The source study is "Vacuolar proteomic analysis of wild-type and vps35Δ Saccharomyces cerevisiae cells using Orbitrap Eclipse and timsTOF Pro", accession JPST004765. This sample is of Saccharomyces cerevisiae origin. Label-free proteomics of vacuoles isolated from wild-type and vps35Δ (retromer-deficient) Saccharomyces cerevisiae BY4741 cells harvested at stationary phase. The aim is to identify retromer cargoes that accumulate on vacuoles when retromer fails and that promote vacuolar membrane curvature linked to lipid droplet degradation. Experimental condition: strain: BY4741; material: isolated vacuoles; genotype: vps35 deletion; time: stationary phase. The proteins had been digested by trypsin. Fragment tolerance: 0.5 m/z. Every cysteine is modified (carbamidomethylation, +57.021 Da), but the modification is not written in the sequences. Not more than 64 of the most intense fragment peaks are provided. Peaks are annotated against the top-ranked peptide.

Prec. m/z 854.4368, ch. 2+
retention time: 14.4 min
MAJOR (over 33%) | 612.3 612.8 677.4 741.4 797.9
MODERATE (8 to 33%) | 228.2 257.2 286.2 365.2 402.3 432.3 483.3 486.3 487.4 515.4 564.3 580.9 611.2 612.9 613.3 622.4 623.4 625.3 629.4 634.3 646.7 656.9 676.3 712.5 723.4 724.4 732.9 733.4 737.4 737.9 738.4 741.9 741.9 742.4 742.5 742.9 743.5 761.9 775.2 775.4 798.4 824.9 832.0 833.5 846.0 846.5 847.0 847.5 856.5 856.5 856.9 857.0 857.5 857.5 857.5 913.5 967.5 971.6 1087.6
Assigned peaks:
y3 +VQR: 402.3
y4 +L: 515.4
y5 +N: 629.4
y6 +L: 742.5
y7 +D: 857.5
y8 +N: 971.6
y8^2+: 486.3
y12^2+: 741.4
y13^2+ +L: 797.9
b5: 622.4
b6 +D: 737.4
y2-NH3: 286.2
b7-H2O: 833.5
y10^2+ or y5-NH3: 612.3
Candidate: LLEEHDNDLNLVQR
Certainty: firm
Chemical formula: C72H118N22O26; Mass error: +0.2 ppm; Taxon: Saccharomyces cerevisiae; Measured neutral mass: 1706.859 Da; Residues the ladder does not order: E3-H5, V12-R14